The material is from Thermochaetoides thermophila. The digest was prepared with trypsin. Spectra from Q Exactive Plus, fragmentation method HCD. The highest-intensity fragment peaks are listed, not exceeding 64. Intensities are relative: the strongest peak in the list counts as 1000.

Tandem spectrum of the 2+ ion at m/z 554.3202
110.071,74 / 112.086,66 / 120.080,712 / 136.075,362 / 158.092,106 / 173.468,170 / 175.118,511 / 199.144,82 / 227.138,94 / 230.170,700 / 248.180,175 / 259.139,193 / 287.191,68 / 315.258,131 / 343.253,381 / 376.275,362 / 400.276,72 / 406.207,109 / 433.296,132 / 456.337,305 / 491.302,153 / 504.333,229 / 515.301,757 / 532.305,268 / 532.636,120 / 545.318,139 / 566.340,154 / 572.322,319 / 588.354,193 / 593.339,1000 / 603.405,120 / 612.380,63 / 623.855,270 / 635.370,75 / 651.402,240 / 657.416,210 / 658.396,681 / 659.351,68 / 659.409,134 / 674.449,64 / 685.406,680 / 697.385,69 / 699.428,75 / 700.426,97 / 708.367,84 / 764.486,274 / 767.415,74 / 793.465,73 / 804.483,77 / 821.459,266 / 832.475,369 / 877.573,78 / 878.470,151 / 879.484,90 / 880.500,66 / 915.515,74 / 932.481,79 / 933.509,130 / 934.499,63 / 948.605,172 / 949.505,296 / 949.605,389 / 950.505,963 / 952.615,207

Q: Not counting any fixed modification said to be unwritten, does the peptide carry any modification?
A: Yes, it carries a TMT 6/10/11-plex tag on the N-terminus and deamidation on N3.

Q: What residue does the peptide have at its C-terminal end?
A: R, that is, arginine.

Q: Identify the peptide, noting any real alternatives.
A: {"(tmt)-GLN(deam)GLFTR": "99%"}

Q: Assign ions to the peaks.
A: 112.086 [R-NH3 immonium] | 120.080 [F immonium] | 158.092 [y1-NH3] | 175.118 [y1] | 230.170 [tag ion] | 259.139 [y2-NH3] | 287.191 [b1] | 400.276 [b2] | 406.207 [y3-NH3] | 515.301 [b3] | 545.318 [precursor-H2O²⁺] | 572.322 [b4] | 593.339 [y5] | 657.416 [a5] | 685.406 [b5] | 708.367 [y6] | 804.483 [a6] | 832.475 [b6] | 915.515 [b7-H2O]